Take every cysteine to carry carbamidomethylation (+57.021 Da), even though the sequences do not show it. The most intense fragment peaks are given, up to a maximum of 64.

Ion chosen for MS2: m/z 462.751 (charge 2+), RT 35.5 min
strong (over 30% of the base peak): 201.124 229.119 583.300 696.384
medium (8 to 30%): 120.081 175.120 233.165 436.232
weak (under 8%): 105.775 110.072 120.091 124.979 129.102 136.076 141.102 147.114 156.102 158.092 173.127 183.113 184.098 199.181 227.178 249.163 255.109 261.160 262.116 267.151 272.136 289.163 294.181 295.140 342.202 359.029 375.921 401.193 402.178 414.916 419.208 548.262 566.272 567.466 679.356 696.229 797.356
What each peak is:
- a2, 201.124
- y4, 583.300
- y5, 696.384
- b2, 229.119
- y3, 436.232
- immonium F, 120.081
- y1, 175.120
- int LF-CO, 233.165
- y2-NH3, 272.136
- y3-NH3, 419.208
- y4-NH3, 566.272
- int LF, 261.160
- y2, 289.163
- b3, 342.202
- y5-NH3, 679.356
- y1-NH3, 158.092
Match: DLLFFNR
Reliability: 0.99
Close rivals: none close
Modifications: none
Chemical formula: C44H65N11O11
Calculated monoisotopic mass: 923.4865 Da

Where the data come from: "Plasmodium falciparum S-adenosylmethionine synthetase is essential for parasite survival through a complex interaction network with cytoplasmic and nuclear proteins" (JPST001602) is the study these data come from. The sample: organism: Plasmodium falciparum; strain: NF54; extract: streptavidin pull-down of biotinylated proteins; method: nanoLC-MS/MS Orbitrap Exploris 480 DDA positive mode. Digestion: trypsin. Fragmentation was done with HCD.